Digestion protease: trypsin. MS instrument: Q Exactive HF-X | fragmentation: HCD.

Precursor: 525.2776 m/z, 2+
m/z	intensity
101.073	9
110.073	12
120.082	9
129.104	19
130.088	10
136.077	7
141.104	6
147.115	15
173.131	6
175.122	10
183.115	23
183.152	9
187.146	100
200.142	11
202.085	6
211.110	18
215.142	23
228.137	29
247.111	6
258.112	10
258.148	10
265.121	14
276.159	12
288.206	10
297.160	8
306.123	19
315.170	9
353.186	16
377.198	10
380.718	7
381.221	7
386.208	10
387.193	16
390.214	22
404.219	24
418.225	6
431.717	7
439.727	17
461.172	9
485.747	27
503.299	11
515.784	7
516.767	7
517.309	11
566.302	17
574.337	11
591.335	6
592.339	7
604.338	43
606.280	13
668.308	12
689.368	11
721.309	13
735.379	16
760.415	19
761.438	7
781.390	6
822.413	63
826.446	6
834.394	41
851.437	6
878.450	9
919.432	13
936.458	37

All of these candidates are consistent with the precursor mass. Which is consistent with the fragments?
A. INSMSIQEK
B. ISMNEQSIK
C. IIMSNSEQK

Answer: A, INSMSIQEK.

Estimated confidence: 99%
Peaks accounted for:
* 101.073 = imm Q
* 129.104 = y(1)-H2O
* 130.088 = y(1)-NH3
* 147.115 = y(1)
* 200.142 = a(2)
* 211.110 = b(2)-NH3
* 228.137 = b(2)
* 258.148 = y(2)-H2O
* 276.159 = y(2)
* 297.160 = b(3)-H2O
* 315.170 = b(3)
* 386.208 = y(3)-H2O
* 387.193 = y(3)-NH3
* 404.219 = y(3)
* 517.309 = y(4)
* 604.338 = y(5)
* 735.379 = y(6)
* 822.413 = y(7)
* 919.432 = y(8)-NH3
* 936.458 = y(8)